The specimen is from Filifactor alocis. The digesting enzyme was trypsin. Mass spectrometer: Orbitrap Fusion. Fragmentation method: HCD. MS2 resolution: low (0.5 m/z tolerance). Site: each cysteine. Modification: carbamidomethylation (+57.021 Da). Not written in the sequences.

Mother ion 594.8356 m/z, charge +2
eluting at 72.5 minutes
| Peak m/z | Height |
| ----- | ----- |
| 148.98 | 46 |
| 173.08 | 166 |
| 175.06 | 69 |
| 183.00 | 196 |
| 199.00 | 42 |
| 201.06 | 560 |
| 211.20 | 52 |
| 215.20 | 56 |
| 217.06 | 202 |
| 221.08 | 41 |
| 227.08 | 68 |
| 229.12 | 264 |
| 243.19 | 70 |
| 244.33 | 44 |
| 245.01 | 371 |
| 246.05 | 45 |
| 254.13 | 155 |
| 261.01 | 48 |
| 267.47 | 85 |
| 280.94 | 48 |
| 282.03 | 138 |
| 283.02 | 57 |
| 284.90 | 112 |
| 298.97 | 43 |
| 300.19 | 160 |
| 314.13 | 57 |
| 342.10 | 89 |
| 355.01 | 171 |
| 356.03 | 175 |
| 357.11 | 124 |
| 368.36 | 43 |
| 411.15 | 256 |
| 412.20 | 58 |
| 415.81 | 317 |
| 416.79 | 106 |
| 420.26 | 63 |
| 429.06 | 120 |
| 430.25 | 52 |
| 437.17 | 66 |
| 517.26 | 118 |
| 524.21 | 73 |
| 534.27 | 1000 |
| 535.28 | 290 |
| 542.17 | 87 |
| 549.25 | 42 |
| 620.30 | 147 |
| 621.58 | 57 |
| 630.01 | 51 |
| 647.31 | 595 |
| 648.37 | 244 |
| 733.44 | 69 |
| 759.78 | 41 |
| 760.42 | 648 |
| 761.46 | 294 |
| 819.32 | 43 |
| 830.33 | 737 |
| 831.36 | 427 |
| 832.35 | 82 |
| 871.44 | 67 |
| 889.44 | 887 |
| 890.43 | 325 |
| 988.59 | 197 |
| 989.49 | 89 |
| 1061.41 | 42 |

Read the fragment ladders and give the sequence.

The neutral mass of the precursor (m/z 594.8356, 2+) is 1187.657 Da.

The y ions, taken from the C-terminus, build up from water plus a proton (19.018):
y1 175.06: +156.04 = R
y3 437.17: +262.11 = a gap, perhaps D + F, or D + M(+15.99), or M + M, or V + Y
y4 534.27: +97.10 = P
y5 647.31: +113.04 = L/I
y6 760.42: +113.11 = L/I
y7 889.44: +129.02 = E
y8 988.59: +99.15 = V
What is left from the last y ion to MH+: 200.07 = a gap, perhaps A + E, or L/I + S, or T + V

b series read N-terminus first; origin at a proton (1.007):
b2 201.06: +200.05 = a gap, perhaps A + E, or L/I + S, or T + V
b3 300.19: +99.13 = V
b4 429.06: +128.87 = E
b5 542.17: +113.11 = L/I

What the steps support is [200.05]VELLP[262.11]R; they leave the rest open. Each L may be isoleucine.

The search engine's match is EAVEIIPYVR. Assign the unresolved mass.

EA weighs 200.080, for the gap of 200.05.
YV weighs 262.132, for the gap of 262.11.
Whole peptide: calculated 1187.655 Da, measured 1187.657.

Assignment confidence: 0.99
Assignments:
173.08: a(2)
175.06: y(1)
183.00: b(2)-H2O
201.06: b(2)
282.03: b(3)-H2O
300.19: b(3)
411.15: b(4)-H2O
412.20: b(4)-H2O isotope
420.26: y(3)-NH3
429.06: b(4)
437.17: y(3)
517.26: y(4)-NH3
524.21: b(5)-H2O
534.27: y(4)
535.28: y(4) isotope
542.17: b(5)
647.31: y(5)
648.37: y(5) isotope
760.42: y(6)
761.46: y(6) isotope
871.44: y(7)-H2O
889.44: y(7)
890.43: y(7) isotope
988.59: y(8)
989.49: y(8) isotope